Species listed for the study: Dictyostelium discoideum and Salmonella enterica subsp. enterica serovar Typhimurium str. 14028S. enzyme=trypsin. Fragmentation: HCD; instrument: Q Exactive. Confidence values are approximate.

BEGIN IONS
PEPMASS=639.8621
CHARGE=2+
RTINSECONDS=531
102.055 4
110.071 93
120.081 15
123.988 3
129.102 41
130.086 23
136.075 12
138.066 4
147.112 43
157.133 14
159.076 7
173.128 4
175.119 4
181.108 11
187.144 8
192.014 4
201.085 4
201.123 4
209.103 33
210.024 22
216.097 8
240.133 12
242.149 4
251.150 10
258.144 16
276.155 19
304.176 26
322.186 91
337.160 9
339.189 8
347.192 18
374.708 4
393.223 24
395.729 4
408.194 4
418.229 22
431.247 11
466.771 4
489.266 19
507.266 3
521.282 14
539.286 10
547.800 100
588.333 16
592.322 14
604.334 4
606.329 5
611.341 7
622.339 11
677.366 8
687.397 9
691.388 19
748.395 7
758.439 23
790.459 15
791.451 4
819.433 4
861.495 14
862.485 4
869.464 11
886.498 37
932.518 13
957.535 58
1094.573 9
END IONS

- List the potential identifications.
  ALHAQAVVAAAEK
Certainty: confident, 99%
Competing matches: none

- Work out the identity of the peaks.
  102.055 is E immonium | 110.071 is H immonium | 129.102 is y1-H2O | 130.086 is y1-NH3 | 147.112 is y1 | 157.133 is a2 | 181.108 is internal HA-CO | 201.085 is internal AE | 209.103 is internal HA | 242.149 is internal VAA | 251.150 is internal LH | 258.144 is y2-H2O | 276.155 is y2 | 304.176 is b3-H2O | 322.186 is b3 | 337.160 is internal HAQ | 347.192 is y3 | 393.223 is b4 | 395.729 is b8++ | 418.229 is y4 | 431.247 is b9++ | 466.771 is b10++ | 489.266 is y5 | 521.282 is b5 | 539.286 is y11-NH3++ | 547.800 is y11++ | 588.333 is y6 | 592.322 is b6 | 687.397 is y7 | 691.388 is b7 | 758.439 is y8 | 790.459 is b8 | 861.495 is b9 | 869.464 is y9-NH3 | 886.498 is y9 | 957.535 is y10